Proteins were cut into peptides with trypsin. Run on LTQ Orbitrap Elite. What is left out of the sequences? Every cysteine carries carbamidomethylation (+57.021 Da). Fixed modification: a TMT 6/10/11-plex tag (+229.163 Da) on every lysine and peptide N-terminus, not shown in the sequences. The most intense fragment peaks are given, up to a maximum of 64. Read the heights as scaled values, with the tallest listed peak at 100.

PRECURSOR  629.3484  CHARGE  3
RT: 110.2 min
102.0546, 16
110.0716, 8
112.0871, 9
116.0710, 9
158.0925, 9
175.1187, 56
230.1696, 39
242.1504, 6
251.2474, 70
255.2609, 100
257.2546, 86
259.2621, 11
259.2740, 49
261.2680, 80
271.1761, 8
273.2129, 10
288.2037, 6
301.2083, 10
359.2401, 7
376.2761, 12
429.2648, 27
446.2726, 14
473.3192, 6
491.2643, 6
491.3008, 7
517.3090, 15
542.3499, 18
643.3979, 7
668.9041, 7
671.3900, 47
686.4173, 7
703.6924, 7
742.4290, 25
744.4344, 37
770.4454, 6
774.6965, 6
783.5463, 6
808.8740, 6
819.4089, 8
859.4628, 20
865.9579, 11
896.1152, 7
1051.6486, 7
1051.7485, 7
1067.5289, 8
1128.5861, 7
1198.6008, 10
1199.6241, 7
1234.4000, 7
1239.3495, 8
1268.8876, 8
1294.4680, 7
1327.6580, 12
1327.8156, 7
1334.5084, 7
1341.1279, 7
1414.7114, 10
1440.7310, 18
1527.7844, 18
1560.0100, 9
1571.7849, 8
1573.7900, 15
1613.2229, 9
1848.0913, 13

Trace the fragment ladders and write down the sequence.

The precursor at m/z 629.3484 with charge 3+ has a neutral mass of 1885.023 Da.

The y series goes from the C-terminus, and its starting value is water plus a proton (19.018):
y1 175.1187: +156.1009 = R
y2 288.2037: +113.0850 = L/I
y3 359.2401: +71.0364 = A
y4 446.2726: +87.0325 = S
y5 517.3090: +71.0364 = A
y7 744.4344: +227.1254 = a mass that would fit A + R, or L/I + N, or Q + V
y8 859.4628: +115.0284 = D
Interval from the last y ion to the full peptide (MH+): 1026.57 = residues left unassigned

The b ladder begins at 1.007 (a proton) and is read from the N-terminus:
b1 301.2083: +300.2010 = A with the terminal +229.16
b2 429.2648: +128.0565 = Q
b3 542.3499: +113.0851 = L/I
b4 671.3900: +129.0401 = E
b5 742.4290: +71.0390 = A
b? 1527.7844: +785.3554 = residues left unassigned
The last b ion falls 340.24 short of MH+ minus water, which corresponds to residues left unassigned

Joining the ladders at b 742.4290 and y 859.4628: 285.15 = a mass that would fit E + R, or V + W

What the steps support is AQLEA<285.15>D<227.1254>ASALR; they leave the rest open. I and L are not distinguished.

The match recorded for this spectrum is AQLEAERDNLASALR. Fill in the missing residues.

285.15: ER, 285.144 by calculation
227.1254: NL, 227.127 by calculation
The whole peptide comes to 1885.022 Da, against 1885.023 measured.

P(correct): 0.99
Assigned peaks: 102.0546 is immonium E, 112.0871 is immonium R-NH3, 158.0925 is y1-NH3, 175.1187 is y1, 230.1696 is tag ion, 271.1761 is y2-NH3, 273.2129 is a1, 288.2037 is y2, 301.2083 is b1, 359.2401 is y3, 429.2648 is b2, 446.2726 is y4, 517.3090 is y5, 542.3499 is b3, 643.3979 is a4, 671.3900 is b4, 742.4290 is b5, 744.4344 is y7, 859.4628 is y8, 1327.6580 is y12-NH3, 1440.7310 is y13-NH3, 1527.7844 is b12